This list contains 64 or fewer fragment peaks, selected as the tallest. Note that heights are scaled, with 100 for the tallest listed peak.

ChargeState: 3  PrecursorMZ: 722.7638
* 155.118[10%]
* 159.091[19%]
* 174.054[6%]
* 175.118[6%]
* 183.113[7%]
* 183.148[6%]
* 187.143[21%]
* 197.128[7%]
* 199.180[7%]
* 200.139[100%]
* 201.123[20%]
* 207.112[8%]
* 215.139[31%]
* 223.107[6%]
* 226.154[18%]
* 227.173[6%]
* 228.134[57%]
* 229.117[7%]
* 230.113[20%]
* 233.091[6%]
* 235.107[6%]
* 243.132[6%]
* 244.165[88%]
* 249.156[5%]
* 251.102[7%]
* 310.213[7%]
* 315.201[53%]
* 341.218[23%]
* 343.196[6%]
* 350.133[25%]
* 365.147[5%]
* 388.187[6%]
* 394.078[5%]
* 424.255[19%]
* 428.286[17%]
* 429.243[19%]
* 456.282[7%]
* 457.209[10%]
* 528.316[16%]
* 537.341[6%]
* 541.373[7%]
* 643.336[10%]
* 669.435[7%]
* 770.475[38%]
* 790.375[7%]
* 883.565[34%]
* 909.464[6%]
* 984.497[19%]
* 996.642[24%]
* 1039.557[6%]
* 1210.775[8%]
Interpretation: NIITINNTATLLITQIIAPK with an M+1 precursor, probability 75% or DIITINNTATLLITQIIAPK, probability 15%
More than one peptide fits the precursor and some of the fragments.
Precursor neutral mass: 2165.270 Da (M+1 peak)
What each peak is for the first candidate: 187.143 int IT-CO; 197.128 int IT-H2O; 199.180 int II-CO; 200.139 a2+; 215.139 int IT; 226.154 y2-H2O+; 227.173 int II; 228.134 b2+; 230.113 int TQ; 244.165 y2+; 315.201 y3+; 341.218 b3+; 343.196 int ITQ; 424.255 b4-H2O+; 428.286 y4+; 456.282 int LITQ; 537.341 b5-H2O+; 541.373 y5+; 669.435 y6+; 770.475 y7+; 883.565 y8+; 996.642 y9+; 1210.775 y11+

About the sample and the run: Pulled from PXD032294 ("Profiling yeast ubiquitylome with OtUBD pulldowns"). This one is from Saccharomyces cerevisiae. Sample conditions: material: whole cell lysate, affinity pulldown eluate; medium: YPD; time: mid-exponential phase. Digestion: trypsin. Analysis was carried out on Q Exactive.